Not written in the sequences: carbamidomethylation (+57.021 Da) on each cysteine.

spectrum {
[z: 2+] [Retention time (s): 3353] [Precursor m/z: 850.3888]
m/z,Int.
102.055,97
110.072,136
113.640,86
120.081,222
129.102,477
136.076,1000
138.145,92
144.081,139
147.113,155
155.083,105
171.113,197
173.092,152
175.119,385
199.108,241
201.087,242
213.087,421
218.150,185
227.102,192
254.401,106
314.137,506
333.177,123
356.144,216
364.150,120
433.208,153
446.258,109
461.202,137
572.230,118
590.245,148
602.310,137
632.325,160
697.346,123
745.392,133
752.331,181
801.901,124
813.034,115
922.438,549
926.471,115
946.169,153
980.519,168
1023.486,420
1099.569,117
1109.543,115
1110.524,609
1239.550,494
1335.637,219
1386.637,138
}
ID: TPDFESTGLYS(+27.99)AMPR
Assignment confidence: fair, 80%
Assignments: 175.119 y1; 752.331 y6; 433.208 y7++; 922.438 y8; 1023.486 y9; 1110.524 y10; 1239.550 y11; 1386.637 y12; 199.108 b2; 314.137 b3; 461.202 b4; 590.245 b5; 572.230 b5-H2O; 171.113 a2; 213.087 internal PD; 364.150 internal FES; 102.055 imm E; 120.081 imm F; 136.076 imm Y

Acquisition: The biological source of the sample is Homo sapiens. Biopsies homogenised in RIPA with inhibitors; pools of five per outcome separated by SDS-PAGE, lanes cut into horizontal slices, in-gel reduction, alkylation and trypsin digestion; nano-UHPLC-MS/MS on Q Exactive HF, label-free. Sample details: run type: fraction series; material: kidney cortex biopsy, pooled; fraction: gel slice 14. The peptides result from digestion with trypsin. The mass spectrometer was Q Exactive HF.